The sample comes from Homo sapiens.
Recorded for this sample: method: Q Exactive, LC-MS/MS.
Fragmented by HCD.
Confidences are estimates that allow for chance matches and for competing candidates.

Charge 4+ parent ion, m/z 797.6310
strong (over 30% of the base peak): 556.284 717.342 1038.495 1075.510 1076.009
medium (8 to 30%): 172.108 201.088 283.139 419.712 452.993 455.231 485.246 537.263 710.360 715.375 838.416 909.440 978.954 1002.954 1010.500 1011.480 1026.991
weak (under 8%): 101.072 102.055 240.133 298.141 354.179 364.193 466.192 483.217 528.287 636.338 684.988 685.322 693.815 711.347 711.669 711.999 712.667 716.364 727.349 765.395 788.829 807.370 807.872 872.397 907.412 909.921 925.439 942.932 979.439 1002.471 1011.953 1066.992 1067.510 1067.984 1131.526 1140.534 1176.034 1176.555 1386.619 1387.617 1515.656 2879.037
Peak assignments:
mz,ion
715.375,y6+
1386.619,y13+
693.815,y13++
807.370,y15++ +VQ
907.412,y17++ +AE
942.932,y18++ +A
1026.991,y20++ +PA
684.988,y20+++
1075.510,y21++ +P
717.342,y21+++
485.246,b4+
556.284,b5+ +A
710.360,b7+ +PG
838.416,b8+ +Q
419.712,b8++
909.440,b9+ +A
455.231,b9++
1038.495,b10+ +E
1066.992,y21-NH3++
1131.526,y22-NH3++
528.287,a5+
1010.500,a10+
201.088,int. EA
240.133,int. PAA
283.139,int. PGQ
298.141,int. EAP
354.179,int. APGQ
483.217,int. PGQAE
537.263,int. PPAAAE
101.072,imm. Q
102.055,imm. E
1076.009,y21++ 13C
1387.617,y13+ 13C
Peptide matches:
  RAQEAPGQAEPPAAAEVQGAGNENEPREADK, probability 90%
PTMs: none
Formula: C130H207N43O51
Mass error: +0.7 ppm
Backbone bonds with an ion: 12 of 30
From protein: Na(+)/H(+) exchange regulatory cofactor NHE-RF1 (NHERF1, O14745)
Neutral mass: 3186.495 Da